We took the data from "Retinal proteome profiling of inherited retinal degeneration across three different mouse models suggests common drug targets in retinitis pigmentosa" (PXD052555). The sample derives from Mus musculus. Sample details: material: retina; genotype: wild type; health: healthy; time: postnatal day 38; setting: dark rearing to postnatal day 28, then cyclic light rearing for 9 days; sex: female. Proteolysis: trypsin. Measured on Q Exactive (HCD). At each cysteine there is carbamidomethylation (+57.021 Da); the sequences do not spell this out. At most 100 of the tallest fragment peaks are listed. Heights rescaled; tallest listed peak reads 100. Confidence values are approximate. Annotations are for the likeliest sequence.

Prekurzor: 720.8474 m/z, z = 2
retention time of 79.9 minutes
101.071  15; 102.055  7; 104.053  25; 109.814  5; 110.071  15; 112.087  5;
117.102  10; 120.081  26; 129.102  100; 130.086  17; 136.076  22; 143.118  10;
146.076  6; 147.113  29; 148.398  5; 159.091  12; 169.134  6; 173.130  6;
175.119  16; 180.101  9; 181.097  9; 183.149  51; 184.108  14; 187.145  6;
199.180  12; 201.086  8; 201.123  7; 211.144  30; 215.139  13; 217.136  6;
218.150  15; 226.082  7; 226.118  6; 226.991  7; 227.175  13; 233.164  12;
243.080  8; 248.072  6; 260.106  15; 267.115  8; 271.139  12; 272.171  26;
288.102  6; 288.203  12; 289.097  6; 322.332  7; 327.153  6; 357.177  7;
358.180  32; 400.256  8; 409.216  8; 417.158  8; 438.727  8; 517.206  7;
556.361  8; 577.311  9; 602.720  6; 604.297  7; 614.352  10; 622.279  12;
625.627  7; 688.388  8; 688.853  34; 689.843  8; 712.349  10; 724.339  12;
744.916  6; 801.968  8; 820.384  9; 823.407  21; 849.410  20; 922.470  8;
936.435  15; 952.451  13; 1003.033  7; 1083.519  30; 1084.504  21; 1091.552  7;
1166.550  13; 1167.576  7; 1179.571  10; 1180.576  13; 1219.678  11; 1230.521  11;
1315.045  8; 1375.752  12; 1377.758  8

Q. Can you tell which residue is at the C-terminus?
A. K, lysine.

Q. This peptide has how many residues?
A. Peptide length = 14 residues.

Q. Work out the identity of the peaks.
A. 102.055 = imm. E | 104.053 = imm. M | 120.081 = imm. F | 129.102 = y1-H2O+ | 130.086 = y1-NH3+ | 147.113 = y1+ | 183.149 = a2+ | 201.123 = y2-NH3+ | 211.144 = b2+ | 218.150 = y2+ | 358.180 = b3+ | 622.279 = y6+ | 849.410 = y9+ | 936.435 = y10+ | 1083.519 = y11+ | 1166.550 = y12-CH4SO+

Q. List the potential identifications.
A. PIM[+15.9949]FSGGIGSMEAK
ID confidence: 0.99

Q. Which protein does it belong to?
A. Phosphoribosylformylglycinamidine synthase (Pfas, Q5SUR0), residues 423 to 436.

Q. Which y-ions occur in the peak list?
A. y1, y2, y6, y9, y10 and y11.

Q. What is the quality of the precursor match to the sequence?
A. Expected m/z 720.8467; deviation +1.0 ppm.

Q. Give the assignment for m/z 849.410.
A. The peak at m/z 849.410 is the ion y9+, which here means the last 9 residues (GGIGSMEAK), charge 1+.